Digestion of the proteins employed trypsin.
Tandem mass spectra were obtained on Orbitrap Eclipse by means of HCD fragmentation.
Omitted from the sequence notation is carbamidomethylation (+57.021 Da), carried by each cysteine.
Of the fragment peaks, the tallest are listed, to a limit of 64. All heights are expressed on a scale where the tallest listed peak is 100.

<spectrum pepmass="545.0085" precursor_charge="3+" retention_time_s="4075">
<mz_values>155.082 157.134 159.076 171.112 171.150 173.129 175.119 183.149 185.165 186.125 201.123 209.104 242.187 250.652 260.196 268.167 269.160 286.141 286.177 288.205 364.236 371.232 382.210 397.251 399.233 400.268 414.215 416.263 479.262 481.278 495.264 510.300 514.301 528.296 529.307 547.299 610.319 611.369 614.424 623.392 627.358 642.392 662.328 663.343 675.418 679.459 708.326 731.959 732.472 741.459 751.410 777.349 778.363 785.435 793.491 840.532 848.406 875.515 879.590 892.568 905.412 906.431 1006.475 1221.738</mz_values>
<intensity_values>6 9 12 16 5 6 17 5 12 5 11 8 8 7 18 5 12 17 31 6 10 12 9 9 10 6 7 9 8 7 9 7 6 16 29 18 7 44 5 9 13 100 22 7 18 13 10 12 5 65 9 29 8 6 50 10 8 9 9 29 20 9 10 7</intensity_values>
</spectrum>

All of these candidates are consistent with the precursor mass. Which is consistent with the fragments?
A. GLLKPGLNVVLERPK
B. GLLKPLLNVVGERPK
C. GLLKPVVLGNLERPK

Choice A (GLLKPGLNVVLERPK). The counts of b and y ions that match are 15 for A, 7 for B and 8 for C.

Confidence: secure, 99%
Ion assignments:
* 155.082 = int(PG)
* 171.112 = b2
* 242.187 = int(LK)
* 268.167 = int(PGL)
* 371.232 = y6(2+)
* 382.210 = int(PGLN)
* 397.251 = b8(2+)
* 399.233 = int(LER)
* 400.268 = y3
* 481.278 = int(PGLNV)
* 529.307 = y4
* 611.369 = y11(2+)
* 642.392 = y5
* 675.418 = y12(2+)
* 679.459 = b7
* 731.959 = y13(2+)
* 741.459 = y6
* 793.491 = b8
* 840.532 = y7
* 892.568 = b9
* 1221.738 = y11
Further peaks fit a co-eluting peptide: KNWVVTGADDMQIR (3+, m/z 544.94): y1 175.119, y2 288.205, y3 416.263, b4 528.296, y4 547.299, b5 627.358, y5 662.328, b7 785.435, y8 905.412